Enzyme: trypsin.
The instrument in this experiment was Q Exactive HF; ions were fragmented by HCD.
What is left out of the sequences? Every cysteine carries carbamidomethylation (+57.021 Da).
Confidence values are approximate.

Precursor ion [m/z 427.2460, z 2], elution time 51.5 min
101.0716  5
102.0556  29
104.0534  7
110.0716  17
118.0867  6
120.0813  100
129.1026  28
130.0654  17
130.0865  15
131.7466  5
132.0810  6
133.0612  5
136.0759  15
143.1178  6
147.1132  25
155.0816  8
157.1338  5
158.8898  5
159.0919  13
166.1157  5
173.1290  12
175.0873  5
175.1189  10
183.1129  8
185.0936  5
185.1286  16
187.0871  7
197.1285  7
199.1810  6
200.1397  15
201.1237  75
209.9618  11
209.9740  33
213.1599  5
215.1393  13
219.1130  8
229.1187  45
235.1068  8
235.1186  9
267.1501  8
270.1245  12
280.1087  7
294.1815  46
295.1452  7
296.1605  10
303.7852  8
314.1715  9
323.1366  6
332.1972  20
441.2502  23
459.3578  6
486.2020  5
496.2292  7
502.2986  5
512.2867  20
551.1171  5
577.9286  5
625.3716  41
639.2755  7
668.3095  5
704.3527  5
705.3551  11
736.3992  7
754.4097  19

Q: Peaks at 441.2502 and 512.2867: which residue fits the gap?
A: Gap: 71.0365 | Match: alanine (A) | Residue mass: 71.0371

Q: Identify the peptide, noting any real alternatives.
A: VEIAFFK (confidence 0.99)

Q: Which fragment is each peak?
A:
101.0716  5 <none>
102.0556  29 <Imm-E>
104.0534  7 <none>
110.0716  17 <none>
118.0867  6 <none>
120.0813  100 <Imm-F>
129.1026  28 <y1-H2O>
130.0654  17 <none>
130.0865  15 <y1-NH3>
131.7466  5 <none>
132.0810  6 <none>
133.0612  5 <none>
136.0759  15 <none>
143.1178  6 <none>
147.1132  25 <y1>
155.0816  8 <none>
157.1338  5 <int. IA-CO>
158.8898  5 <none>
159.0919  13 <none>
166.1157  5 <none>
173.1290  12 <none>
175.0873  5 <none>
175.1189  10 <none>
183.1129  8 <none>
185.0936  5 <none>
185.1286  16 <int. IA>
187.0871  7 <none>
197.1285  7 <none>
199.1810  6 <none>
200.1397  15 <none>
201.1237  75 <a2>
209.9618  11 <none>
209.9740  33 <none>
213.1599  5 <none>
215.1393  13 <none>
219.1130  8 <int. AF>
229.1187  45 <b2>
235.1068  8 <none>
235.1186  9 <none>
267.1501  8 <int. FF-CO>
270.1245  12 <none>
280.1087  7 <none>
294.1815  46 <y2>
295.1452  7 <int. FF>
296.1605  10 <int. EIA-H2O>
303.7852  8 <none>
314.1715  9 <int. EIA>
323.1366  6 <none>
332.1972  20 <int. IAF>
441.2502  23 <y3>
459.3578  6 <none>
486.2020  5 <none>
496.2292  7 <none>
502.2986  5 <none>
512.2867  20 <y4>
551.1171  5 <none>
577.9286  5 <none>
625.3716  41 <y5>
639.2755  7 <none>
668.3095  5 <none>
704.3527  5 <none>
705.3551  11 <none>
736.3992  7 <y6-H2O>
754.4097  19 <y6>

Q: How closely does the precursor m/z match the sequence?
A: Using the theoretical m/z of 427.2445, one obtains an error of +3.4 ppm.